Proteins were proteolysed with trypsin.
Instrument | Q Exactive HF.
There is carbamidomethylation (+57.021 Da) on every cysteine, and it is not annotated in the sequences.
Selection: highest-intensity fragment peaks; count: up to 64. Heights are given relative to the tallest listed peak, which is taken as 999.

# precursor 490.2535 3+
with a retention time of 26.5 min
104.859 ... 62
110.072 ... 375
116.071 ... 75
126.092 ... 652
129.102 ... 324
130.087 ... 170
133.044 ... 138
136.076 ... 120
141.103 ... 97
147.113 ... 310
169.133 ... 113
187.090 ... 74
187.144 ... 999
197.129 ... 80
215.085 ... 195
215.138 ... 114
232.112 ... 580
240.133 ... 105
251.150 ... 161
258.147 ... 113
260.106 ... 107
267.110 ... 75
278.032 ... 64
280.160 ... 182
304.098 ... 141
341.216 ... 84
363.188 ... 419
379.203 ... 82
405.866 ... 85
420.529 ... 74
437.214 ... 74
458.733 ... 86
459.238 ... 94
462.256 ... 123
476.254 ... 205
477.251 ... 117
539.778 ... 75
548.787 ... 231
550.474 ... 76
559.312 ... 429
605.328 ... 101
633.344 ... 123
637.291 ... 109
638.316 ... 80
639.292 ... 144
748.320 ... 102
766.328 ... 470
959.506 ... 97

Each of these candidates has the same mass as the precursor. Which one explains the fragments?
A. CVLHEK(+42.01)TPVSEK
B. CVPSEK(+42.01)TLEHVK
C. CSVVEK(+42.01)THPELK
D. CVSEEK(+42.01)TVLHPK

Best fit: A

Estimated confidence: 99%
Peak labels: 110.072 (immonium H) | 126.092 (immonium K(ac)-NH3) | 129.102 (y1-H2O) | 130.087 (y1-NH3) | 133.044 (a1) | 147.113 (y1) | 169.133 (internal PV-CO) | 197.129 (internal PV) | 232.112 (a2) | 251.150 (internal LH) | 258.147 (y2-H2O) | 260.106 (b2) | 267.110 (internal HE) | 280.160 (y5++) | 363.188 (y3) | 437.214 (internal HEK(+42.01)) | 462.256 (y4) | 539.778 (y9-H2O++) | 548.787 (y9++) | 559.312 (y5) | 605.328 (y10++) | 639.292 (b5) | 959.506 (y8)